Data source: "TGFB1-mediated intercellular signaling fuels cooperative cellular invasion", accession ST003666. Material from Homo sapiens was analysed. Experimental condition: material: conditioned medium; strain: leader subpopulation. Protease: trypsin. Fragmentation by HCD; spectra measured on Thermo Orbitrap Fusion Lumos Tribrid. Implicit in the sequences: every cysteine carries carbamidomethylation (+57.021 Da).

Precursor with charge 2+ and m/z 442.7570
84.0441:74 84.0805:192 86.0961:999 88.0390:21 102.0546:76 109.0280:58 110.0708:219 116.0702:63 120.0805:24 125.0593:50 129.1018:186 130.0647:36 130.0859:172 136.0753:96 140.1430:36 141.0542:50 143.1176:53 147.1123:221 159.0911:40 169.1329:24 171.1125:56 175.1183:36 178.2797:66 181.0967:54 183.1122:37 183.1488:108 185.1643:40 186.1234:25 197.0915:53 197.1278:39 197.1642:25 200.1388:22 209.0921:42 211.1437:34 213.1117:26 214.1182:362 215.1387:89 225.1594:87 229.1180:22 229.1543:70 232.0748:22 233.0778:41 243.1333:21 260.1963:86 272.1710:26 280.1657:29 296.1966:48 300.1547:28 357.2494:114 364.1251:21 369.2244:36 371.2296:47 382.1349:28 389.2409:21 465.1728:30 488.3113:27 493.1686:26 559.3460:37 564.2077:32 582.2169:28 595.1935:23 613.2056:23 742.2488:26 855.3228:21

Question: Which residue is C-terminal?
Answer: Lysine (K)

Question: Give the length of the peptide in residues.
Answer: Length: 8 residues.

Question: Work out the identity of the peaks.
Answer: 147.1123 -> y1 +K | 260.1963 -> y2 +L | 389.2409 -> y3 +E | 488.3113 -> y4 +V | 559.3460 -> y5 +A | 129.1018 -> y1-H2O | 130.0859 -> y1-NH3 | 371.2296 -> y3-H2O | 369.2244 -> y7-H2O^2 | 209.0921 -> b2-H2O | 102.0546 -> a1 | 300.1547 -> internal-AVE | 84.0441 -> imm. E-H2O | 84.0805 -> imm. K-NH3 | 86.0961 -> imm. L/I

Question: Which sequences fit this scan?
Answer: EPVAVELK
Reliability: very strong, 99%

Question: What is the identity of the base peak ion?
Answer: m/z 86.0961 is labelled imm. L/I, which refers to the immonium ion of leucine or isoleucine.

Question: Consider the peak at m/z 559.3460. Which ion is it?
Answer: The peak at m/z 559.3460 is assigned to y5, which represents the last 5 residues (AVELK), charge 1+.

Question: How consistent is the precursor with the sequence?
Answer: That is an error of -2.3 ppm, since the calculated m/z is 442.7580.